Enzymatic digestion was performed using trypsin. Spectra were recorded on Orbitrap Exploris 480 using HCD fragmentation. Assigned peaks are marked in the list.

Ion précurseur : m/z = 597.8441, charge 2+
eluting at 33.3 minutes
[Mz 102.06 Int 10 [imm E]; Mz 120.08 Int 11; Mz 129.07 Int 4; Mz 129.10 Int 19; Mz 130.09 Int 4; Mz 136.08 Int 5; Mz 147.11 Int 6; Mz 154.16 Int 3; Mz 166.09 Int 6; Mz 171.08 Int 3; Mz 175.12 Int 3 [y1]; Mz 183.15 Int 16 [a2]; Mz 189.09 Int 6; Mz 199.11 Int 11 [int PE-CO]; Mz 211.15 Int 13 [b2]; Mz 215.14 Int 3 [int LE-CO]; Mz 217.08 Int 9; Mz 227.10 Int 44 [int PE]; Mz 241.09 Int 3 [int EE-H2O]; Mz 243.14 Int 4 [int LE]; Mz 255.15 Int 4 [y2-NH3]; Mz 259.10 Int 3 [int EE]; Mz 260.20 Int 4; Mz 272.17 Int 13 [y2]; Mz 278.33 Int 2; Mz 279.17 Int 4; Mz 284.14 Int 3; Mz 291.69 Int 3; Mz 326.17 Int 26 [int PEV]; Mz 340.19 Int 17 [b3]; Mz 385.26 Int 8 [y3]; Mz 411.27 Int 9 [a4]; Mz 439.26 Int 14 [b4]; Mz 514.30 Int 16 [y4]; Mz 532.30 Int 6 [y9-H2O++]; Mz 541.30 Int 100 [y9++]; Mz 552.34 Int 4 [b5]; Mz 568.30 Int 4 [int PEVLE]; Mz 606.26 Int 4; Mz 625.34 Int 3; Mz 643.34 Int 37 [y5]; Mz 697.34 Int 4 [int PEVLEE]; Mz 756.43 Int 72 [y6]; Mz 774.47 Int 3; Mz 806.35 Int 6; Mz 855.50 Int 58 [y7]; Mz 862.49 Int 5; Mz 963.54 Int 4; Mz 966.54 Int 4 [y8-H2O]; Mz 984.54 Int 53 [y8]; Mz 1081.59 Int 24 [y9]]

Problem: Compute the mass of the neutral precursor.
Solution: 1193.674 Da. Working: subtract the proton mass 1.00728 from the m/z, then multiply by 2.

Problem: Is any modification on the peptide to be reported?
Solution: Modifications to report: none.

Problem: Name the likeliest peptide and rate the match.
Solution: LPEVLEELPR - 0.99

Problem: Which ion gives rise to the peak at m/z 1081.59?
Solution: The peak at m/z 1081.59 is y9: the last 9 residues (PEVLEELPR), charge 1+.